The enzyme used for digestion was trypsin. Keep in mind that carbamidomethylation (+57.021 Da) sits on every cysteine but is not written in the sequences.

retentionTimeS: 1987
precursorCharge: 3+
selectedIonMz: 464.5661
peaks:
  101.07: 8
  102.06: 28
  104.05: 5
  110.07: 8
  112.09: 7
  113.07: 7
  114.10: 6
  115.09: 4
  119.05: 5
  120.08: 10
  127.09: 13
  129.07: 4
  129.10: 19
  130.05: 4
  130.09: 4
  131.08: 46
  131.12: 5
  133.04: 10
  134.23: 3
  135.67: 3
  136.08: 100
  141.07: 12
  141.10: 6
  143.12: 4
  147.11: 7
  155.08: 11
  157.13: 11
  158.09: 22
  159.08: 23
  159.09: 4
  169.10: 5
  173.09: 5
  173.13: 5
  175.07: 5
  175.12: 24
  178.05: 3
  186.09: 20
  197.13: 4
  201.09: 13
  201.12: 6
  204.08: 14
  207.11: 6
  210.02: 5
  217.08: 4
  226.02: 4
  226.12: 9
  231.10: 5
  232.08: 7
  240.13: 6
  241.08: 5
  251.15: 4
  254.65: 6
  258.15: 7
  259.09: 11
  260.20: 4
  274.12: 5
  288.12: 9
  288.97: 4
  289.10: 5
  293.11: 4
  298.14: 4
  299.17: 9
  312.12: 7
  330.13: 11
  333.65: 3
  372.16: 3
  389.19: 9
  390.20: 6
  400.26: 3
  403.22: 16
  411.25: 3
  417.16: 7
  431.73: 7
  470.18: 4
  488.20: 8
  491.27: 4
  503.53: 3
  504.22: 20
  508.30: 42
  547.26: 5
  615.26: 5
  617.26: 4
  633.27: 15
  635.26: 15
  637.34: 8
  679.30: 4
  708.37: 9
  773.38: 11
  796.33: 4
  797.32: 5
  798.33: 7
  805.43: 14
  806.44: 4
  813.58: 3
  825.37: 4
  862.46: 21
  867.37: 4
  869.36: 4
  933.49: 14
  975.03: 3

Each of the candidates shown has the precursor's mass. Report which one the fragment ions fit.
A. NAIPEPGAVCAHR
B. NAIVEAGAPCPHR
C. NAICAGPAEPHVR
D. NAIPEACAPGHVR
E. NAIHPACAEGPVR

C

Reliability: confident, 99%
Interpreted peaks: {"imm(E)": 102.06, "imm(H)": 110.07, "imm(R-NH3)": 112.09, "imm(C(cam))": 133.04, "a2": 158.09, "y1": 175.12, "b2": 186.09, "int(AGP)": 226.12, "y4(2+)": 254.65, "int(CAG)": 289.10, "int(PAE)": 298.14, "b3": 299.17, "y7(2+)": 403.22, "y3": 411.25, "y8(2+)": 431.73, "y4-NH3": 491.27, "y4": 508.30, "y10(2+)": 547.26, "y5": 637.34, "y6": 708.37, "y7": 805.43, "y7 13C": 806.44, "y8": 862.46, "b9-NH3": 867.37, "y9": 933.49}